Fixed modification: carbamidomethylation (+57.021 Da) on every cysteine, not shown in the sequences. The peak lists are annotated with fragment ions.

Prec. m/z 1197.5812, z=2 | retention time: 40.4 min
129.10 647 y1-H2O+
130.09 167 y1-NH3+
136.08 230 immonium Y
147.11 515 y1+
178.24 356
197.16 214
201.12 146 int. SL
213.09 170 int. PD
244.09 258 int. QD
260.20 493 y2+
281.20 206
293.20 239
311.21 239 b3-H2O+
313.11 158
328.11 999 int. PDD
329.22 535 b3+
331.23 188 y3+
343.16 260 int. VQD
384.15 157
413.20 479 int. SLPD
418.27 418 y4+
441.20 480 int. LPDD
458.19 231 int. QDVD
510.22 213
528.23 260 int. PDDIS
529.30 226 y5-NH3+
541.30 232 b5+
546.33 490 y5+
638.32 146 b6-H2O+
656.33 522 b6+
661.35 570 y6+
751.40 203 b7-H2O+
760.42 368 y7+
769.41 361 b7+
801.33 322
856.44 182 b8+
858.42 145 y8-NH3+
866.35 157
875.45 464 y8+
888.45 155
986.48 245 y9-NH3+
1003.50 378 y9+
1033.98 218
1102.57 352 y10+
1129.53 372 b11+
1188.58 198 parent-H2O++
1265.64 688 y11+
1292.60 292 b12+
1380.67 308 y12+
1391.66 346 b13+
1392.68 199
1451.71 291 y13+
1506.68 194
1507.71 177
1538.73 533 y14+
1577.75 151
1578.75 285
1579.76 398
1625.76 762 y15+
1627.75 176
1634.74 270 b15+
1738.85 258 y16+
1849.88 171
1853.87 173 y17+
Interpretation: KSLPDDISSADYVQDVDQSALK (almost certain)
PTMs: none
Formula: C102H164N26O40
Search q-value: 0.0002
Observed mass: 2393.148 Da
Peptide ends: one end was not made by the enzyme
Residues the ladder does not order: K1-L3, P4-D5

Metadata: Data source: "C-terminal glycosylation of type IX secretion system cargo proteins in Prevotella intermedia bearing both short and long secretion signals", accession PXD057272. Organism(s): Prevotella intermedia ATCC 25611 = DSM 20706. Experimental condition: strain: ATCC 25611; medium: brain-heart infusion and tryptic soy broth with hemin, vitamin K and cysteine; time: 24 h growth. Protein digestion was performed with trypsin. The instrument was Orbitrap Fusion Lumos.